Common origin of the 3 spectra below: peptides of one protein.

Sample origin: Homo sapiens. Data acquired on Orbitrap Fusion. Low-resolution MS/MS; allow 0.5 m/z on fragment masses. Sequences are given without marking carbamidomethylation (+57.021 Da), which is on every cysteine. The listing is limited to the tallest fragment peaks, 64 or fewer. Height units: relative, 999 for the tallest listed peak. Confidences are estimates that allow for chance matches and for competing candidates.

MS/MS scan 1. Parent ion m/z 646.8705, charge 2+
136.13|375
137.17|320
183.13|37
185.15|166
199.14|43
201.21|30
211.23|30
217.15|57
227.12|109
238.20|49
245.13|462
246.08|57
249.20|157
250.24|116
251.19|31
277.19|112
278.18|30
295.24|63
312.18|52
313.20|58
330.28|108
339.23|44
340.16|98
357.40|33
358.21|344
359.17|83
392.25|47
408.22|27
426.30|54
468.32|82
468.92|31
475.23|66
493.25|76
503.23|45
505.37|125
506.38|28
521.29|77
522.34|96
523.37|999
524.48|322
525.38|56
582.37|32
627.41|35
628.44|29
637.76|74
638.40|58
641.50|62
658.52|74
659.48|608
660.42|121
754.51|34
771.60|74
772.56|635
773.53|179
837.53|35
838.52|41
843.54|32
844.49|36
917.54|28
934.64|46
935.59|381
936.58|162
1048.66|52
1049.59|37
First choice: EDLYLK[+8.0142]PIQR[+10.0083] (99%)
Annotated peaks: 523.37: y4+, 772.56: y6+, 659.48: y5+, 245.13: b2+, 935.59: y7+, 136.13: immonium Y, 358.21: b3+, 524.48: y4+ 13C, 773.53: y6+ 13C, 185.15: y1+, 936.58: y7+ 13C, 505.37: y4-H2O+, 660.42: y5+ 13C, 227.12: b2-H2O+, 330.28: a3+ or y5++, 340.16: b3-H2O+, 359.17: b3+ 13C, 468.32: y7++, 521.29: b4+, 493.25: a4+, 295.24: y2-H2O+, 641.50: y5-H2O+, 313.20: y2+, 217.15: a2+, 426.30: y3+, 1048.66: y8+, 503.23: b4-H2O+, 1049.59: y8+ 13C, 754.51: y6-H2O+, 582.37: y9++, 408.22: y3-H2O+

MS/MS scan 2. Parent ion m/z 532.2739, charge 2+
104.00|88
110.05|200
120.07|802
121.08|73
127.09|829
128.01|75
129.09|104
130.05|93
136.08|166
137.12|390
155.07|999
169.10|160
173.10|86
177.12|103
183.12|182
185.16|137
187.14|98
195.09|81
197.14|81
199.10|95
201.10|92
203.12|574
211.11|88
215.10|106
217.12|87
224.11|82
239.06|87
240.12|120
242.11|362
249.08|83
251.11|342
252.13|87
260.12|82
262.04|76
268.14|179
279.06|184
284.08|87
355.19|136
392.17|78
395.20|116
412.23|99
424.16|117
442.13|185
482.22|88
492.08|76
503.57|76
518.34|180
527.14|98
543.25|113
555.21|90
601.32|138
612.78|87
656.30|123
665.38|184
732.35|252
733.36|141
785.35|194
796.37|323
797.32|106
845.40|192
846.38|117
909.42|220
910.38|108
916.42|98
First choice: GPLMM[+15.9949]YISK[+8.0142] (95%)
Annotated peaks: 155.07: y1+ or b2+, 127.09: a2+, 137.12: y1-H2O+ or b2-H2O+, 242.11: y2+, 796.37: y6+, 909.42: y7+ or b8+, 665.38: y5+, 518.34: y4+, 268.14: b3+, 136.08: immonium Y, 355.19: y3+, 240.12: a3+, 797.32: y6+ 13C, 104.00: immonium M, 224.11: y2-H2O+, 503.57: y8++

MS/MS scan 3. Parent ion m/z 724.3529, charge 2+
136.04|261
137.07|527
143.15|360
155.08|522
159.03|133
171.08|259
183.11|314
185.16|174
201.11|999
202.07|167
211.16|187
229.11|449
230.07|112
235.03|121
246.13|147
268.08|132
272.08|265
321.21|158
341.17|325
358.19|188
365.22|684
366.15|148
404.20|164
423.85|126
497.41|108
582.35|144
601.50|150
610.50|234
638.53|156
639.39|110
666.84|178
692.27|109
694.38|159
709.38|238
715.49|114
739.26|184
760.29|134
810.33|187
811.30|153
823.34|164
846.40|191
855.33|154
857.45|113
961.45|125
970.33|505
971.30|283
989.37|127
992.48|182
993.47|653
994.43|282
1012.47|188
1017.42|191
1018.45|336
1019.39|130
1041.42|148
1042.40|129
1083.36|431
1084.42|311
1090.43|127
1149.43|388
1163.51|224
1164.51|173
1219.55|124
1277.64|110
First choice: DLEEDHACIPIK[+8.0142] (99%)
Annotated peaks: 201.11: a2+, 365.22: y3+, 137.07: y1-H2O+, 155.08: y1+, 970.33: b8+, 229.11: b2+, 1083.36: b9+, 1084.42: b9+ 13C, 971.30: b8+ 13C, 709.38: y6+, 610.50: y10++, 846.40: y7+, 358.19: b3+, 810.33: b7+, 211.16: b2-H2O+, 739.26: b6+, 666.84: y11++, 366.15: y3+ 13C, 268.08: y2+, 1090.43: y9+, 423.85: y7++, 961.45: y8+, 1219.55: y10+, 715.49: parent-H2O++

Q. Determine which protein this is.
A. Elongation factor 2 (EEF2, P13639).

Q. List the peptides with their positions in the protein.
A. GPLMMYISK (392-400), EDLYLKPIQR (440-449), DLEEDHACIPIK (560-571).

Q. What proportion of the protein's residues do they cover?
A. Residue count: 31 covered of 858 total (4%).